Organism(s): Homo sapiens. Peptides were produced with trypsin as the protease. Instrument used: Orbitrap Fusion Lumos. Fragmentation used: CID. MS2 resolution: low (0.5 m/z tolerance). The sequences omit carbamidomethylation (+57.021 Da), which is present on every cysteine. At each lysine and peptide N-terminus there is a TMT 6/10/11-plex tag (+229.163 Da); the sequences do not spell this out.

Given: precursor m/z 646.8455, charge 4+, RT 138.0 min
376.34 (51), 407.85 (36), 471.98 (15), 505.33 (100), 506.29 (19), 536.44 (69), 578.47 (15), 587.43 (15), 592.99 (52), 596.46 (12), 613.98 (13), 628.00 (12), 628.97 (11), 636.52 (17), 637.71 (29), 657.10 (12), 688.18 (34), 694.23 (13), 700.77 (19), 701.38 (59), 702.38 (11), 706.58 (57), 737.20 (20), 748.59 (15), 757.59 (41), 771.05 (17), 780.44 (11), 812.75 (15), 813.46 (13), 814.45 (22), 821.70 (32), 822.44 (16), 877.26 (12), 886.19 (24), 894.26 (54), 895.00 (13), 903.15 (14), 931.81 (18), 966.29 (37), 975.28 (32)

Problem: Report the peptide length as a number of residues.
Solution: Its length is 19 residues.

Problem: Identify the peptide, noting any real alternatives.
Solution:
1. EAASILQELQVETYGSMEK (prob. 0.99)

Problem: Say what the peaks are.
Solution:
- 376.34: y1
- 505.33: y2
- 506.29: y2+i
- 587.43: y8(2+)
- 592.99: b9(2+)
- 628.00: y9-H2O(2+)
- 636.52: y3
- 657.10: b10(2+)
- 700.77: y10(2+)
- 706.58: b11(2+)
- 757.59: y11(2+)
- 771.05: b12(2+)
- 780.44: y5
- 814.45: b6
- 821.70: b13(2+)
- 886.19: y13(2+)
- 894.26: b14-H2O(2+)
- 903.15: b14(2+)
- 931.81: b15(2+)
- 966.29: b16-H2O(2+)
- 975.28: b16(2+)

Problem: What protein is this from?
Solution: 26S proteasome non-ATPase regulatory subunit 12 (PSMD12, O00232), residues 161 to 179.

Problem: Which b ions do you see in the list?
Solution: b6, b9, b10, b11, b12, b13, b14, b15 and b16.